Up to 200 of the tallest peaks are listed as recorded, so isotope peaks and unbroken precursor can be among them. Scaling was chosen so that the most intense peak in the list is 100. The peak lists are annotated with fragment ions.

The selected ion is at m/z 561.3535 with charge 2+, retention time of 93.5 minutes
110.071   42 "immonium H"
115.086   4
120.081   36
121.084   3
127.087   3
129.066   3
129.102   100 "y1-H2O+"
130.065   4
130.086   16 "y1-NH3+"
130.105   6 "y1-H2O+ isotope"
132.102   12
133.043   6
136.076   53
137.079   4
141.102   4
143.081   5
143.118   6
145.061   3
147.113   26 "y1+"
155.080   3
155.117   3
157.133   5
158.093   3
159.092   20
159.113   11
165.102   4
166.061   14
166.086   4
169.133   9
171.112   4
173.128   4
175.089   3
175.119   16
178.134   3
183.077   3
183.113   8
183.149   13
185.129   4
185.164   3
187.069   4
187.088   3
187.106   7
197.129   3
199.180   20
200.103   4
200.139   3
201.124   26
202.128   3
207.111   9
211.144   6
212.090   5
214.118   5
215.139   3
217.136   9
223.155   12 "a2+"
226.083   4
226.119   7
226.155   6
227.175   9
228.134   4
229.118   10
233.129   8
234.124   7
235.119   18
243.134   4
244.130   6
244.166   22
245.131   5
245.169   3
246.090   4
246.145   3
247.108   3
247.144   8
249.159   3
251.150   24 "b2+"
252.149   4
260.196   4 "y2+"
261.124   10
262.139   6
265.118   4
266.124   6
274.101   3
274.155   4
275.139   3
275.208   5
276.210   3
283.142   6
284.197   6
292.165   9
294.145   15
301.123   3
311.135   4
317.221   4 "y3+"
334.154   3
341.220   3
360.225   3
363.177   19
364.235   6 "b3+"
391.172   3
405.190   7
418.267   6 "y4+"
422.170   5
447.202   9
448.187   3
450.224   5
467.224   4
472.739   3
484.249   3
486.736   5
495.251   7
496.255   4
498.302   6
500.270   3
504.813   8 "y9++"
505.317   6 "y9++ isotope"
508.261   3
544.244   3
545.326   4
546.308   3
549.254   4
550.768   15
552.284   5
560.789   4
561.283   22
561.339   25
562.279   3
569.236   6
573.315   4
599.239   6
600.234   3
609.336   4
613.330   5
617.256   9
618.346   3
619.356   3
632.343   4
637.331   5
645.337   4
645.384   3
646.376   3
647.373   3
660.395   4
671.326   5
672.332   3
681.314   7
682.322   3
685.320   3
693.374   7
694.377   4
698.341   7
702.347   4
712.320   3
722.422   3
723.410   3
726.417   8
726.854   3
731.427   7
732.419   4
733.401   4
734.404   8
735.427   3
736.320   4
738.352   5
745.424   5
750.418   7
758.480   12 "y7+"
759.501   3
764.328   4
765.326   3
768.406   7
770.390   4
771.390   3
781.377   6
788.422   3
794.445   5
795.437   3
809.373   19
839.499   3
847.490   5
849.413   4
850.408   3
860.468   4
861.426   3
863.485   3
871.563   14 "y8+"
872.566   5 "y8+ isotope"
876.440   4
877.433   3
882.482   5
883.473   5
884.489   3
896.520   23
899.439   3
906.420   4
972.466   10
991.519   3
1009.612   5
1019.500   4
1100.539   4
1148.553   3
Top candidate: IHLINLTGLK
Reliability: 99%
Not ruled out: nothing close
Modified residues: none
Precursor error: -3.9 ppm
Matched intensity: 20%
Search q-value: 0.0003
Observed mass: 1120.692 Da
Stretches of unproven order: I4-L6
Likely also present: ILGLLDTHLK (2+), giving b2+ 227.175; b3+ 284.197; y4+ 498.302; y5+ 613.330; y6+ 726.417; y7+ 839.499; y8+ 896.520; y9+ 1009.612

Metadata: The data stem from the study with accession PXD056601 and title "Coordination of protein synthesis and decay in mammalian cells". Sample source (organism): Mus musculus. FASP digestion (TCEP reduction, iodoacetamide alkylation, trypsin/LysC), C18 StageTip desalting; nanoLC on 50 cm C18 column, 150 min gradient, Orbitrap Exploris 480, data-dependent HCD acquisition, label-free quantification. Enzyme used for proteolysis: trypsin. Instrument used: Orbitrap Exploris 480. Fragmentation used: HCD.